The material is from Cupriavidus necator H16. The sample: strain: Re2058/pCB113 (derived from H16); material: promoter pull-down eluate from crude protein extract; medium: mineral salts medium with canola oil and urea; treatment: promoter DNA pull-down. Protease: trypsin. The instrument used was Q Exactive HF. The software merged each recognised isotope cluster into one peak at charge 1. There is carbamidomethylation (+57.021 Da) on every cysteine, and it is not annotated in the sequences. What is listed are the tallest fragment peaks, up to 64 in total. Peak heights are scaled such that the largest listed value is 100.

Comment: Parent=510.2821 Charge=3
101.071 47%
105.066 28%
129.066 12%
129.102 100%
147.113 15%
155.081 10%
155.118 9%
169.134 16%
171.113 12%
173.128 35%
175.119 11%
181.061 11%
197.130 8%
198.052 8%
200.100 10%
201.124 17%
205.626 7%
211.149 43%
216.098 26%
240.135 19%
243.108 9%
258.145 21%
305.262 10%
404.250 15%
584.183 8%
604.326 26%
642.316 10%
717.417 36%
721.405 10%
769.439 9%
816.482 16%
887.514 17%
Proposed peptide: LSQANQAVLAEKEK
Reliability: 0.99
Modifications: none
Precursor mass error: -0.8 ppm
Share of listed intensity explained: 56%
Bond coverage: 7 of 13
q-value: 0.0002
Source protein: Pilus assembly protein FimV (fimV, Q0K8H2)
Position in protein: 413-426
Order not shown by the fragments: L1-S2, Q3-Q6, A10-E11, K12-E13
Fragment matches:
m/z 101.071: immonium Q
m/z 129.102: y1-H2O
m/z 147.113: y1
m/z 173.128: a2
m/z 201.124: b2
m/z 258.145: y2-H2O
m/z 404.250: y3
m/z 604.326: y5
m/z 642.316: b6
m/z 717.417: y6
m/z 816.482: y7
m/z 887.514: y8